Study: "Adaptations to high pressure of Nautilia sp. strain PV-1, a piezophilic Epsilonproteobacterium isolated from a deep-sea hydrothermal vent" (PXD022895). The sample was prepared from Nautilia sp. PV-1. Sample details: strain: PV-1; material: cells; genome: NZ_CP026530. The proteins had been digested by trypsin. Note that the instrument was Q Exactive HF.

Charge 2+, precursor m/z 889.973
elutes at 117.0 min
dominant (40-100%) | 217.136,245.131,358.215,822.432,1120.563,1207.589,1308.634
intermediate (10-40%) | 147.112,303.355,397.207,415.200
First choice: MLILTSPSNPTGAVYSK, 0.99
PTMs: none
Intensity explained: 93%
Bond coverage: 8 of 16
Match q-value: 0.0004
Order not shown by the fragments: M1-L2, P7-N9, P10-V14, Y15-S16
Assignments: y1 147.112, y3 397.207, y8 822.432, y11 1120.563, y12 1207.589, y13 1308.634, b2 245.131, b3 358.215, a2 217.136